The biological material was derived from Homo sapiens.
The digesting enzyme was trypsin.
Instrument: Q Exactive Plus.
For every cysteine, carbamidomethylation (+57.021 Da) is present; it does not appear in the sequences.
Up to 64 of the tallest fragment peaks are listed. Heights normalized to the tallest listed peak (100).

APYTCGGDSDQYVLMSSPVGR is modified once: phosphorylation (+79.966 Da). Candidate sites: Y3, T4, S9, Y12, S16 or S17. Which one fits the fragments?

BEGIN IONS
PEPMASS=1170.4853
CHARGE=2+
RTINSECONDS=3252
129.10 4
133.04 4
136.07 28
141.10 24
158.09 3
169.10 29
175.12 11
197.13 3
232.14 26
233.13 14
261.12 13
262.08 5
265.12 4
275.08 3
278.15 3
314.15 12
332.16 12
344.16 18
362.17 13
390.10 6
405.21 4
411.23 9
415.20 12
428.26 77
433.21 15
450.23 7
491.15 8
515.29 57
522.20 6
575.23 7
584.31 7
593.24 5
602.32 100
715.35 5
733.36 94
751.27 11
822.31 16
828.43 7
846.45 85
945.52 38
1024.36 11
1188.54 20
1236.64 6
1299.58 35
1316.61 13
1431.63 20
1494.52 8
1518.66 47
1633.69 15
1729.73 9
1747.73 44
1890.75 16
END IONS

Looking at y10 at 1188.54, y11 at 1316.61 and y12 at 1431.63, the match is with Y12, not with S9. Modification at Y12 explains y6 at 602.32, y7 at 733.36 and y8 at 846.45; modification at S16 does not. Placement on Y12 fits y6 at 602.32, y7 at 733.36 and y8 at 846.45; placement on S17 does not. Site = Y12; peptide = APYTCGGDSDQY[Phospho]VLMSSPVGR.

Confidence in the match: 0.99
Labelled peaks:
ion	m/z
imm(C(cam))	133.04
imm(Y)	136.07
a2	141.10
y1-NH3	158.09
b2	169.10
y1	175.12
internal PV	197.13
y2	232.14
internal PY-CO	233.13
internal PY	261.12
internal TC	262.08
internal YT	265.12
internal CGG	275.08
b3-H2O	314.15
b3	332.16
internal PYT-H2O	344.16
internal PYT	362.17
internal CGGD	390.10
a4	405.21
y4-NH3	411.23
b4-H2O	415.20
y4	428.26
b4	433.21
y5	515.29
internal PYTC	522.20
b5-H2O	575.23
y6-H2O	584.31
b5	593.24
y6	602.32
y7-H2O	715.35
y7	733.36
b8	822.31
y8-H2O	828.43
y8	846.45
y9	945.52
b10	1024.36
y10	1188.54
y11-NH3	1299.58
y11	1316.61
y12	1431.63
b13	1494.52
y13	1518.66
y14	1633.69
y16-H2O	1729.73
y16	1747.73
y17-NH3	1890.75